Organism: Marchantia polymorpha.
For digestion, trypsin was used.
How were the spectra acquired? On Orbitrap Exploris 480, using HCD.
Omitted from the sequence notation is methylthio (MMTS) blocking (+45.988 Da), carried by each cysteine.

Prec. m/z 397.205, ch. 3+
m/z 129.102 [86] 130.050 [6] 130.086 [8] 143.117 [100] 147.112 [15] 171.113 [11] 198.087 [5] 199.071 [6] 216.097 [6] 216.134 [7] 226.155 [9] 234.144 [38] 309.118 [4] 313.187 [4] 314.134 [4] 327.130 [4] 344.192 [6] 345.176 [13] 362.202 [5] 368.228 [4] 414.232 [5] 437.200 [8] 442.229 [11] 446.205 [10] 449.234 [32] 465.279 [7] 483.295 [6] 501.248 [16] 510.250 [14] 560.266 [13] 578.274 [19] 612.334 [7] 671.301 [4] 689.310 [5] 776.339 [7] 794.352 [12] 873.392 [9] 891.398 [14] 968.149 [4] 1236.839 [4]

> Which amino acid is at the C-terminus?
Lysine [K].

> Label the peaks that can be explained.
129.102 → y1-H2O
130.086 → y1-NH3
143.117 → a2
147.112 → y1
171.113 → b2
198.087 → internal SQ-H2O
216.097 → internal SQ
216.134 → y2-H2O
226.155 → internal KP
234.144 → y2
313.187 → internal KPS
314.134 → internal PSE
344.192 → y3-H2O
345.176 → y3-NH3
362.202 → y3
437.200 → y8-H2O 2+
442.229 → internal KPSE
446.205 → y8 2+
449.234 → y4
465.279 → b5-H2O
483.295 → b5
501.248 → y9-H2O 2+
510.250 → y9 2+
560.266 → y5-H2O
578.274 → y5
612.334 → b6
689.310 → y6-H2O
776.339 → y7-H2O
794.352 → y7
873.392 → y8-H2O
891.398 → y8

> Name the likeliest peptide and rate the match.
GLKPSEESQSK (confidence 0.99)

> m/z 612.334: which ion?
The ion observed at m/z 612.334 is b6. It represents the first 6 residues (GLKPSE), charge 1+.